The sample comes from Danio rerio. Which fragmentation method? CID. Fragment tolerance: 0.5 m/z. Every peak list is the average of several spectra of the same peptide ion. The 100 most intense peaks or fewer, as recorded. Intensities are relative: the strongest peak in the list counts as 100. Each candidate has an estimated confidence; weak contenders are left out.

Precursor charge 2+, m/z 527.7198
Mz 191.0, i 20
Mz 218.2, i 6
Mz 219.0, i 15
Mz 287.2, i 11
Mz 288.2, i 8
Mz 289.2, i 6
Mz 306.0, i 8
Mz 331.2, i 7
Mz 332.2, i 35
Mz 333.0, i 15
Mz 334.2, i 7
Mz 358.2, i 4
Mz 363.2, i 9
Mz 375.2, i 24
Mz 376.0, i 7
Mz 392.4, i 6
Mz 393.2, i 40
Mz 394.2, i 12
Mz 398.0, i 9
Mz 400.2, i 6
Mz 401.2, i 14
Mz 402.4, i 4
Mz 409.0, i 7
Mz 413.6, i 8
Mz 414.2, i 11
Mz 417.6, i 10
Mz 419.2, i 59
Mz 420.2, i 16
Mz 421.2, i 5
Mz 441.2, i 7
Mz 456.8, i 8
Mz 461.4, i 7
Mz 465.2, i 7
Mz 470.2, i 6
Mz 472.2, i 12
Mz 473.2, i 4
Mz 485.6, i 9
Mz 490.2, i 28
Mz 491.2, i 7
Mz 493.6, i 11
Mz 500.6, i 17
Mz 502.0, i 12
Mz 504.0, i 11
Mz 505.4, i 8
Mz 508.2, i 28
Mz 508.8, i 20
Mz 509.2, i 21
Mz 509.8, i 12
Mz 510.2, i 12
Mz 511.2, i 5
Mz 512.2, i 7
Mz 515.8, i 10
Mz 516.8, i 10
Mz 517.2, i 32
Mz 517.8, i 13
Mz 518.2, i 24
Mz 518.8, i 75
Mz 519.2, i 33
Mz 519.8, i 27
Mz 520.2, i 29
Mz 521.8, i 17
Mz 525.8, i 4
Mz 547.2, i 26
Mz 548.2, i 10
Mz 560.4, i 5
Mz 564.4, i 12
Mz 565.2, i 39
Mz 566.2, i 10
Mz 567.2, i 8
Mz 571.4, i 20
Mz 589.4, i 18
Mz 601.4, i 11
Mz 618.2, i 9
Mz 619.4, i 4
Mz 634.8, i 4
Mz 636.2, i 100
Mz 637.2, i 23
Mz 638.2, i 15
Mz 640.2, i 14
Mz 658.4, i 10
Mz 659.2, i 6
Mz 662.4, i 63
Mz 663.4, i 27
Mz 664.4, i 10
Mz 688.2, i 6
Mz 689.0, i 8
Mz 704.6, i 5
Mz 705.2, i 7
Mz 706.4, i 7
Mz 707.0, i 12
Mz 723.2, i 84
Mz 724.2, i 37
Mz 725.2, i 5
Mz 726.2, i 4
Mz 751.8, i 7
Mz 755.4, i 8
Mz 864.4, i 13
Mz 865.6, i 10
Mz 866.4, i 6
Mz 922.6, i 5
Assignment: AFLSAGDSDGD (prob. 0.99)
Theoretical neutral mass: 1053.4251 Da; Cleavages seen: 8 of 10
Assigned peaks:
191.0 → y2
219.0 → b2
306.0 → y3
332.2 → b3
393.2 → y4
394.2 → y4 isotope
401.2 → b4-H2O
402.4 → b4-H2O isotope
419.2 → b4
420.2 → b4 isotope
472.2 → b5-H2O
473.2 → b5-H2O isotope
490.2 → b5
491.2 → b5 isotope
508.2 → y5
518.8 → precursor-H2O++
547.2 → b6 or y6-H2O
565.2 → y6
566.2 → y6 isotope
618.2 → y7-H2O
636.2 → y7
637.2 → y7 isotope
662.4 → b7
663.4 → b7 isotope
705.2 → y8-H2O
723.2 → y8
724.2 → y8 isotope
864.4 → b9